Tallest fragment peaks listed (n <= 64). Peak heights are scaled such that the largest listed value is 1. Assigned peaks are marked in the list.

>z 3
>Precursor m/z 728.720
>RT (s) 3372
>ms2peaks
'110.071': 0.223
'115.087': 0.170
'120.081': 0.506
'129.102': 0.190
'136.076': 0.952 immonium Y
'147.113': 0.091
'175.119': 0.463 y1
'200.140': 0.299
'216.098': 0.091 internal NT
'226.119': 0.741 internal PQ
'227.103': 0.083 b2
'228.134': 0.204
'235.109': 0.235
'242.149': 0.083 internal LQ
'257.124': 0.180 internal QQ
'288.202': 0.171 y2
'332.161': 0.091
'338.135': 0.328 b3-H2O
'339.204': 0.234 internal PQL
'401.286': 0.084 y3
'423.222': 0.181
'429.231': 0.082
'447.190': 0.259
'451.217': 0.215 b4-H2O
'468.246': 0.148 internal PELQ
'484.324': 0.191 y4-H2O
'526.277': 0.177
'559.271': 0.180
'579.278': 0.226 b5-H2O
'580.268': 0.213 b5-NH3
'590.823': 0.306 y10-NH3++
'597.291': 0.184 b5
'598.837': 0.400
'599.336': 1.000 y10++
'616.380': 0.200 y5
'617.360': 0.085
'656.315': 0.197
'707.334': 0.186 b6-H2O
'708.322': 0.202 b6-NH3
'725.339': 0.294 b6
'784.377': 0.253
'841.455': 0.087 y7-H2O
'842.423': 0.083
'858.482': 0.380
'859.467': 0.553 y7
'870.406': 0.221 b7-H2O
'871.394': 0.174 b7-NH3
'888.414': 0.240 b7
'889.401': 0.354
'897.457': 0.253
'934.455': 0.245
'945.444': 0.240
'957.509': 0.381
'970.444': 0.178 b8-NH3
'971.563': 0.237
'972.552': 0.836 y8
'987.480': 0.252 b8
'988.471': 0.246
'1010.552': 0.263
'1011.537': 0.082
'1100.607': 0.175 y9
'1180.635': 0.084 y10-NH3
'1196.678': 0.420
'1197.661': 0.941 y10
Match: EPELQQYVPQLQ(+0.98)NNTILR (very low, 35%) / EPELQQYVPQLQN(+0.98)NTILR (very low, 30%) / EPELQQYVPQ(+0.98)LQNNTILR (very low, 15%) / EPELQQYVPQLQNN(+0.98)TILR (very low, 5%)
Protein's organism: Homo sapiens | Measured neutral mass: 2183.138 Da

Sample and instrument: The sample was prepared from Homo sapiens. The protease used was trypsin. Precursors were fragmented using HCD.